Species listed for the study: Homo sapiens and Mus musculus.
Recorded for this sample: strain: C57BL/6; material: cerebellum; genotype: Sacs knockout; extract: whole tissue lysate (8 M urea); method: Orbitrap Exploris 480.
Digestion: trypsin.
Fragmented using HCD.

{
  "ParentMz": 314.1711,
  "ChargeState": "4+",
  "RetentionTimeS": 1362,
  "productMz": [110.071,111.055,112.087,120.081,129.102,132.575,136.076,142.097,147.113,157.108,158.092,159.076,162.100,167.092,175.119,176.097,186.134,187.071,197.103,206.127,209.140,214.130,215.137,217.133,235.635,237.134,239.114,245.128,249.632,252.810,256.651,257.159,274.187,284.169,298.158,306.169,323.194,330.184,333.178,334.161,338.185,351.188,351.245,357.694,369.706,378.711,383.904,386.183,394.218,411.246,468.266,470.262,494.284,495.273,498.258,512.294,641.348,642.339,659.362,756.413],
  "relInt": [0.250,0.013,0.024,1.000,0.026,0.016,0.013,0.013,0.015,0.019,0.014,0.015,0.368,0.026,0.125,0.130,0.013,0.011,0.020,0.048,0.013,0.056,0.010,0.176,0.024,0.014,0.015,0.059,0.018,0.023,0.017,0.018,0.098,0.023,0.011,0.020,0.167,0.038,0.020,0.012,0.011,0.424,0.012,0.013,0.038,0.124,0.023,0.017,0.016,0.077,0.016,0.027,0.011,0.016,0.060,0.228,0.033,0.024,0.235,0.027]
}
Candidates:
* RGHFPFTHVR (near certain)
Calculated monoisotopic mass: 1252.6578 Da; Precursor mass error: -2.0 ppm; Cleavages seen: 8 of 9; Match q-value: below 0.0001; Precursor neutral mass: 1252.655 Da; Order not fixed by the main ion series: R1-G2
Interpreted peaks: 110.07: imm H; 112.09: imm R-NH3; 120.08: imm F; 157.11: y1-H2O; 158.09: y1-NH3; 167.09: b3-H2O²⁺; 175.12: y1; 176.10: b3²⁺; 186.13: a2; 197.10: b2-NH3; 206.13: y3²⁺; 209.14: internal HV-CO; 214.13: b2; 217.13: internal FP-CO; 237.13: internal HV; 239.11: internal TH; 245.13: internal FP; 249.63: b4²⁺; 252.81: y6³⁺; 256.65: y4²⁺; 257.16: y2-NH3; 274.19: y2; 298.16: b5²⁺; 323.19: a3; 330.18: y5²⁺; 333.18: b3-H2O; 334.16: b3-NH3; 338.19: internal THV; 351.19: b3; 369.71: y6-H2O²⁺; 378.71: y6²⁺; 386.18: internal FTH; 394.22: y3-NH3; 411.25: y3; 470.26: a4; 494.28: y4-H2O; 498.26: b4; 512.29: y4; 641.35: y5-H2O; 642.34: y5-NH3; 659.36: y5; 756.41: y6